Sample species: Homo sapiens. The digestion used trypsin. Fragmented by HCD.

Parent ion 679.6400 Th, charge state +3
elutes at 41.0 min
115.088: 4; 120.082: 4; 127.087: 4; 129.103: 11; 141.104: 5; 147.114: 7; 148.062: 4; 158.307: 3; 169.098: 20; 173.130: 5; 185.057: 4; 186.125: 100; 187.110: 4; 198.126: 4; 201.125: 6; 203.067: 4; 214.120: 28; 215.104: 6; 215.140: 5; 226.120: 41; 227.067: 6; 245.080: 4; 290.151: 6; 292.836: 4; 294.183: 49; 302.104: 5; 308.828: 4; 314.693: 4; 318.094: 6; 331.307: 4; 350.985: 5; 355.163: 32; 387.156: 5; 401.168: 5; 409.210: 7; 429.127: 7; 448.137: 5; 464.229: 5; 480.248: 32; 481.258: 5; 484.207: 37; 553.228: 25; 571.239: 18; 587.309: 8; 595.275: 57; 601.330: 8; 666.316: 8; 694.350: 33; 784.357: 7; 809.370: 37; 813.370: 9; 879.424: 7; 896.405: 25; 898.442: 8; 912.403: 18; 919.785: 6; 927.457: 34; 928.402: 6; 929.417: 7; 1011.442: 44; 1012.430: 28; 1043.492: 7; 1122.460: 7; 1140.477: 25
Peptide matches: {"NVPQEESLEDSDVDADFK": "99%"}
Molecular formula: C85H129N21O37
Calculated monoisotopic mass: 2035.8858 Da
Mass error: +6.1 ppm
Explained intensity: 73%
Taxon: Homo sapiens
Order taken from the database: N1-V2, P3-S7
Fragment annotation:
120.082,F immonium
129.103,y1-H2O
147.114,y1
173.130,internal SL-CO
185.057,internal DS-H2O
186.125,a2
187.110,internal DV-CO
198.126,internal PQ-CO
201.125,internal SL
203.067,internal DS
214.120,b2
215.104,internal DV
226.120,internal PQ
227.067,internal ED-H2O
245.080,internal ED
294.183,y2
318.094,internal DSD
355.163,internal PQE
387.156,internal QEE
401.168,internal DVDA
409.210,y3
480.248,y4
484.207,internal PQEE
571.239,internal PQEES
595.275,y5
694.350,y6
784.357,b7
809.370,y7
879.424,b8-H2O
896.405,y8
912.403,y16²⁺
1011.442,y9
1122.460,y10-H2O
1140.477,y10